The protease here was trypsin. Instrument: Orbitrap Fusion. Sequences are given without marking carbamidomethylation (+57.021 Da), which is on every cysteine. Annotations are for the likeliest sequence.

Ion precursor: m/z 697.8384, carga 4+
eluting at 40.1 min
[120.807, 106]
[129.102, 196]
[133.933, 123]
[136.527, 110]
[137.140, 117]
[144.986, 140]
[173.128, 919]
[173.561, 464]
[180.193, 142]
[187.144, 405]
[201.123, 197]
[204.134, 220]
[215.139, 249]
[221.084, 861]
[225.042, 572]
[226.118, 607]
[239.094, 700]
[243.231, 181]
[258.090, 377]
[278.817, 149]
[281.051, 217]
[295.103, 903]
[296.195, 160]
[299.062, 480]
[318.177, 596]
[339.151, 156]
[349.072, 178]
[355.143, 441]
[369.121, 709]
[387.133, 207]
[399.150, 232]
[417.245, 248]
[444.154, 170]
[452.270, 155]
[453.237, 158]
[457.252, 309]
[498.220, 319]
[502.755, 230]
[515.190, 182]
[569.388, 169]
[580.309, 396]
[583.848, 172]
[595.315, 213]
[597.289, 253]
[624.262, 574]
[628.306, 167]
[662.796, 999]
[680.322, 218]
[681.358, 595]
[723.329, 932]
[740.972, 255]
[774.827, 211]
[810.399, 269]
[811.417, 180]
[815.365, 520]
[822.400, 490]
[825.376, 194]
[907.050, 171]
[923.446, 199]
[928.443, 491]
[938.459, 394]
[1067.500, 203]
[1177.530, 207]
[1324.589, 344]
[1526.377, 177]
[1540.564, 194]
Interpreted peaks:
- 204.134: y2 +GK
- 318.177: y3 +N
- 417.245: y4 +V
- 580.309: y5 +Y
- 681.358: y6 +T
- 810.399: y7 +E
- 938.459: y9 +GA
- 1067.500: y10 +E
- 1324.589: y12 +PC
- 662.796: y12^2
- 201.123: b2 +SI
- 923.446: b9
- 129.102: y1-H2O
- 825.376: y15-H2O^2
- 173.128: a2
- 369.121: internal EPC-H2O
- 387.133: internal EPC
- 399.150: internal PDGE
- 444.154: internal PCEG
- 498.220: internal PDGEV
- 515.190: internal PCEGA
- 597.289: internal PDGEVV
- 624.262: internal PQPDGE
Proposed peptides: {"SIPQPDGEVVVTLEPCEGAETYVNGK": "probable, 90%"}
Formula: C120H190N30O44S
Error: -1.0 ppm
Cleavages seen: 11 of 25
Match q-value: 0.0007
Protein match: Kinesin-like protein KIF1C (KIF1C, O43896)
Protein positions: 548-573
Order not shown by the fragments: S1-I2, P3-V9, V10-E14, P15-C16, G18-A19, G25-K26